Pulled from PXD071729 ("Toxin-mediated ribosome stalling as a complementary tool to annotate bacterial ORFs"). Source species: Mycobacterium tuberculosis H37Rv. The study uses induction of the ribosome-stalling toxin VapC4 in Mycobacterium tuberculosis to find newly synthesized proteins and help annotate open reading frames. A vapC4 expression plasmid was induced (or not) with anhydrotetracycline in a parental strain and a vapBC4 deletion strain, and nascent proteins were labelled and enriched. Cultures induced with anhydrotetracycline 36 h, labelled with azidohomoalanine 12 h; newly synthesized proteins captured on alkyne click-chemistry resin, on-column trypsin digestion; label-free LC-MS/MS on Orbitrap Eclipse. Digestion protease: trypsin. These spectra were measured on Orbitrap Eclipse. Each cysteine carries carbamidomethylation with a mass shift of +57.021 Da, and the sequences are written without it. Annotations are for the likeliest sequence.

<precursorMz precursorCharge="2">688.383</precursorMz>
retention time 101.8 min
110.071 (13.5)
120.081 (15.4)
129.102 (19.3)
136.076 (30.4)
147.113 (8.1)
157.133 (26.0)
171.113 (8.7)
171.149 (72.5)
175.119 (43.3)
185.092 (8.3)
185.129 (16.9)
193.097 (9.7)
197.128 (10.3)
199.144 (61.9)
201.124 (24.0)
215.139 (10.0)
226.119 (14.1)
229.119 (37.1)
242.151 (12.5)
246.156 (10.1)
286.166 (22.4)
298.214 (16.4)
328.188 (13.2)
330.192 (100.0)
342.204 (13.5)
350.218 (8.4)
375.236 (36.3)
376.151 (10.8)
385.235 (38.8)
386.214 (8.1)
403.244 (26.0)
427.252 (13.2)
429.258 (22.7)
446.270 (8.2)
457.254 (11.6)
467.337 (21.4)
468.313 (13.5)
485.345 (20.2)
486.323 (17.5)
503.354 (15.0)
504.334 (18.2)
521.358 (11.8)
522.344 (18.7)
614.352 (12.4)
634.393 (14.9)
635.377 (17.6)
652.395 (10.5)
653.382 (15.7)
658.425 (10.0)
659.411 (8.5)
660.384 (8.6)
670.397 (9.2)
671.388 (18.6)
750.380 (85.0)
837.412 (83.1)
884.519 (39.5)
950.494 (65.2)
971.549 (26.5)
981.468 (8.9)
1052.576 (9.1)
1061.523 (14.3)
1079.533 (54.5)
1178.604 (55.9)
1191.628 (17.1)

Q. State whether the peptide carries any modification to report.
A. Modifications to report: none.

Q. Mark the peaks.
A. 136.076 immonium Y, 157.133 a2+, 175.119 y1+, 185.129 b2+, 242.151 b3+, 385.235 y7-H2O++, 446.270 y4+, 658.425 y6+, 884.519 y8+, 971.549 y9+, 1191.628 y11+

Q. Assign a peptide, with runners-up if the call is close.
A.
  ALGYSPELVTAVR 0.99

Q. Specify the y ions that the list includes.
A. y1, y4, y6, y8, y9 and y11.

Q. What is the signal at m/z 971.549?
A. That peak, m/z 971.549, is y9+: the last 9 residues (SPELVTAVR), charge 1+.

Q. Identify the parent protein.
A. Salicylate synthase (mbtI, P9WFX1), residues 246 to 258.

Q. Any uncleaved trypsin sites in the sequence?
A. The peptide contains none.